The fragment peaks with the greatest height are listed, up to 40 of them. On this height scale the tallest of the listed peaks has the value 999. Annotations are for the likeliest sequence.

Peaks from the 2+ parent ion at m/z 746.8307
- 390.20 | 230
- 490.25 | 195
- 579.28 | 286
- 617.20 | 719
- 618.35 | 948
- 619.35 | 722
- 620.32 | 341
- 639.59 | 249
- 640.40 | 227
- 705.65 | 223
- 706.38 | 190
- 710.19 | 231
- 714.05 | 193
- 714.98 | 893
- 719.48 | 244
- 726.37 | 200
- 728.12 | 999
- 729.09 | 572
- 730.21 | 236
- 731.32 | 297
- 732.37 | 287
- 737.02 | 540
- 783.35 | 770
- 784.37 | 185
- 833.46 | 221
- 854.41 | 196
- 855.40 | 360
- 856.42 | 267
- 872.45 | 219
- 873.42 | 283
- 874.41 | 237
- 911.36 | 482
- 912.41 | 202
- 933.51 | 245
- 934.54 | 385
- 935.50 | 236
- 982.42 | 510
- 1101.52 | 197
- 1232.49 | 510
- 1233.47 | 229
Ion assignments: 579.28 -> y4 | 726.37 -> y5 | 783.35 -> y6 | 911.36 -> y7 | 982.42 -> y8 | 1232.49 -> y10 | 617.20 -> y10²⁺ | 710.19 -> b6 | 784.37 -> y6 M+1 | 912.41 -> y7 M+1 | 1233.47 -> y10 M+1
Rank 1: LM[Oxidation]SYAQGFEQM[Oxidation]R (0.99)
PTMs: oxidation on M2 and oxidation on M11 | Elemental formula: C63H97N17O21S2 | Error: -1.2 ppm | Intensity explained: 29% | Stretches of unproven order: L1-M2, S3-Y4, E9-R12

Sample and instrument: Enzyme: trypsin. Peptides were fragmented with CID and the spectra were recorded on LTQ Orbitrap Velos. Low-resolution MS/MS; allow 0.5 m/z on fragment masses.